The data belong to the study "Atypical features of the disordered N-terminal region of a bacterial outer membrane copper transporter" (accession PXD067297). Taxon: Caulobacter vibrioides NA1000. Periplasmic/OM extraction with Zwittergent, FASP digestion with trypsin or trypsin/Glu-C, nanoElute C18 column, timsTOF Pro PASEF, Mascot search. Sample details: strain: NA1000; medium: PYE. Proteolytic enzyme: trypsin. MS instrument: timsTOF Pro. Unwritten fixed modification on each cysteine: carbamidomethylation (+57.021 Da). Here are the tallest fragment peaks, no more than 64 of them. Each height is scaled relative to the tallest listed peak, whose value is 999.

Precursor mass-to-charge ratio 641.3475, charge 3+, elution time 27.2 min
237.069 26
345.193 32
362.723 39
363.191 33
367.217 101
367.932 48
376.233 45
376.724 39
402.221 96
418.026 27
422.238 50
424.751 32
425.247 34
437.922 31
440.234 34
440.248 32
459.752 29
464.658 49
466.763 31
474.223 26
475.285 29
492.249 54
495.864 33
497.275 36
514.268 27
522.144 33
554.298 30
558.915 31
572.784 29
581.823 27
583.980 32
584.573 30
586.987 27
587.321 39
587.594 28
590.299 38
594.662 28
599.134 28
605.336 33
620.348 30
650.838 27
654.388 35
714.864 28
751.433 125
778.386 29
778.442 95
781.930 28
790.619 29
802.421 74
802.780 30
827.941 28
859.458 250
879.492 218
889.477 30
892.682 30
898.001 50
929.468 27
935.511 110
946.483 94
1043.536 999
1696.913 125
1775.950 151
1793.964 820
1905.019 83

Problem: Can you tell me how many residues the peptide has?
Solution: 19 residues in total.

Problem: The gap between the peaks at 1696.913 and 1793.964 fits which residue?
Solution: A difference of 97.051 is observed; it matches proline (P), residue mass 97.053.

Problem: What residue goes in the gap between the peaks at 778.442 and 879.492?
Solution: Observed difference: 101.050. Matching residue: threonine (T). Residue mass: 101.048.

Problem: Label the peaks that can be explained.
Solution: 363.191 [y3 +ESK] | 802.421 [y7] | 859.458 [y8 +G] | 946.483 [y9 +S] | 1043.536 [y10 +P] | 1696.913 [y16] | 1793.964 [y17 +P] | 422.238 [b5] | 778.442 [b8 +KDL] | 879.492 [b9 +T] | 440.248 [b9^2] | 1775.950 [b18] | 474.223 [y4-17] | 929.468 [y9-17] | 650.838 [b14-18^2]

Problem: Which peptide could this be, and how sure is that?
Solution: GAPPVKDLTPSGPTIQESK
P(correct): 99%
Other candidates: none

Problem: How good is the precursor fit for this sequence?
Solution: The mass error is +2.6 ppm, as the calculated m/z is 641.3458.